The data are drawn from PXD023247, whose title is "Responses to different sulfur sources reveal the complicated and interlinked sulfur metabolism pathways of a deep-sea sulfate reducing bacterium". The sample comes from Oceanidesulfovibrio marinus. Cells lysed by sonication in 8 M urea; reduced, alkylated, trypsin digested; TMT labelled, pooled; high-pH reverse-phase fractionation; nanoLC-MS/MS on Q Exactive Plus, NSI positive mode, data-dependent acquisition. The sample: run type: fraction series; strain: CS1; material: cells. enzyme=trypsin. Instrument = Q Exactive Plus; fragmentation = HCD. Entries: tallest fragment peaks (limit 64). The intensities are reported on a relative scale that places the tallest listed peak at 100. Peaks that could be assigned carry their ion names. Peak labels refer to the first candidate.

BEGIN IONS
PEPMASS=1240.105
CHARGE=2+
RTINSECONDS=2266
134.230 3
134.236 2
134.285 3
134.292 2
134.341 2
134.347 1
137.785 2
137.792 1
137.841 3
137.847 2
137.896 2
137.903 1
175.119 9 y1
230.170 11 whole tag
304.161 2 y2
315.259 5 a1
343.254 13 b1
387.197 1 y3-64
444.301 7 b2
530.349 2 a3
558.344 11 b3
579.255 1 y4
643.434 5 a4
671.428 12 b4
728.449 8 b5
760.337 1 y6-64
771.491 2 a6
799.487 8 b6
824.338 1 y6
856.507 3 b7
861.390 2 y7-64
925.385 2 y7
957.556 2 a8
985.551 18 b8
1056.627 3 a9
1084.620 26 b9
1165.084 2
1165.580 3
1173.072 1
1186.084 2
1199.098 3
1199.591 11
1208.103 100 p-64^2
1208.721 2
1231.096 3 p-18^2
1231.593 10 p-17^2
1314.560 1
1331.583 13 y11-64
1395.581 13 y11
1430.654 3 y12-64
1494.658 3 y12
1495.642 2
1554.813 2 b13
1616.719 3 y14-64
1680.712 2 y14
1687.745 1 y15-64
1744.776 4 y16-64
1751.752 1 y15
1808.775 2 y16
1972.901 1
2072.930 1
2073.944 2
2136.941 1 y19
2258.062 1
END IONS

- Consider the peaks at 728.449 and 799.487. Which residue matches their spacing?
  The gap equals 71.038 and corresponds to alanine (A), which has a residue mass of 71.037.

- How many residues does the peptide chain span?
  Peptide length = 20 residues.

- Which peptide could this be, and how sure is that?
  (tmt)-LTNLGAGEVPNC(cam)VTNMQM(ox)ER, 95%

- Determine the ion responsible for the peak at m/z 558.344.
  Peak m/z 558.344 -> b3: the first 3 residues (LTN), charge 1+.

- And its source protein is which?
  CoB--CoM heterodisulfide reductase iron-sulfur subunit A family protein (DQK91_00235, A0A6P1ZKR0), residues 195 to 214.